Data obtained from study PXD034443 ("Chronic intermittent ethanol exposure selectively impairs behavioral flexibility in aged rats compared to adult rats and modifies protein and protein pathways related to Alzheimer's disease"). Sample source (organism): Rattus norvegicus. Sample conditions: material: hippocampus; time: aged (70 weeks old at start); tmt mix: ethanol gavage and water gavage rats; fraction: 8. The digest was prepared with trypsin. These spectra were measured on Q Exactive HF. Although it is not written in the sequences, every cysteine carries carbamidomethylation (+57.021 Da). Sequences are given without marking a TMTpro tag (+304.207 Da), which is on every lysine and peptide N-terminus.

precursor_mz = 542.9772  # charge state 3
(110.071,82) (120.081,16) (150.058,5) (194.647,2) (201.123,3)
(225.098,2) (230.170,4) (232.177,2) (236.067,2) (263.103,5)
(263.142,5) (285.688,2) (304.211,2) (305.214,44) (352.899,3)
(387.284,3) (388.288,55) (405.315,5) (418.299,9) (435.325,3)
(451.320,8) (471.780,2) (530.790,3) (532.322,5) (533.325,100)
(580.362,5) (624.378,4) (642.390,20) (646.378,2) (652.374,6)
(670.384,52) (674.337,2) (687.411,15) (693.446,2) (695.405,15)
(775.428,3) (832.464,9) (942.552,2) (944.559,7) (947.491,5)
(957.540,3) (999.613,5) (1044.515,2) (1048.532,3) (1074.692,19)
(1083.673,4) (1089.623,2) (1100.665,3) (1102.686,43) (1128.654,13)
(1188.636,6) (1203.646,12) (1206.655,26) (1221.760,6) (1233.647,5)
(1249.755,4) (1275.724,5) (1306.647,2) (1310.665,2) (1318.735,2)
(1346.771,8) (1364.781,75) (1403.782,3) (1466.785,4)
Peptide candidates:
1. LDHKFDLM | 99%
Mods: only the fixed ones | Precursor mass error: +0.1 ppm | Share of listed intensity explained: 68% | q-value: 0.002 | Measured neutral mass: 1625.910 Da | Order taken from the database: none
Peak labels: 110.071 -> immonium H | 120.081 -> immonium F | 150.058 -> y1 | 263.103 -> int FD | 263.142 -> y2 | 305.214 -> tag ion | 418.299 -> b1 | 533.325 -> b2 | 642.390 -> a3 | 652.374 -> b3-H2O | 670.384 -> b3 | 695.405 -> int KFD | 832.464 -> int DHKF | 957.540 -> y5 | 1074.692 -> a4 | 1102.686 -> b4 | 1221.760 -> a5 | 1249.755 -> b5 | 1346.771 -> b6-H2O | 1364.781 -> b6